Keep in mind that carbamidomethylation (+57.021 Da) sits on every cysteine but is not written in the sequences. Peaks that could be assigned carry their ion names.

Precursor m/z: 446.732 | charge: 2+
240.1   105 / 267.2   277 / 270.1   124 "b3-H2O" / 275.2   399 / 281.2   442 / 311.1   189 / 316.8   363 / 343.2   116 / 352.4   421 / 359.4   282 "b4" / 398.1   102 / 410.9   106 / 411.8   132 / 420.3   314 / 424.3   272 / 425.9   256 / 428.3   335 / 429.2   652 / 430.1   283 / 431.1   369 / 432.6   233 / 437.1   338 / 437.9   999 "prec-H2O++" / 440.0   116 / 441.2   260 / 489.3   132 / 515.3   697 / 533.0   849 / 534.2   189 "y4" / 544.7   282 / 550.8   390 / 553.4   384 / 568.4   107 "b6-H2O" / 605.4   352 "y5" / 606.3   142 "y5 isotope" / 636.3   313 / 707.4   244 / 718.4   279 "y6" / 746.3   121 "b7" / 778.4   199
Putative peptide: SSLAQVCK [0.98]
Formula: C36H65N11O13S
Calculated monoisotopic mass: 891.4484 Da
Share of listed intensity explained: 21%
Bond coverage: 4 of 7
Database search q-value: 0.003
Protein match: Guanosine-inosine kinase (gsk, P0AEW8)
Location: 392-399
Observed mass: 891.449 Da
Termini: one end was not made by the enzyme
Stretches of unproven order: Q5-C7

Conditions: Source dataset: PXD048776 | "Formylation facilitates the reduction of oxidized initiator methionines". The origin of the sample is Escherichia coli. Sample conditions: method: C18 nanoLC, Orbitrap Fusion Lumos, positive mode, DDA CID. Protein digestion was performed with trypsin. Spectra were acquired by CID fragmentation. MS2 resolution: low (0.5 m/z tolerance).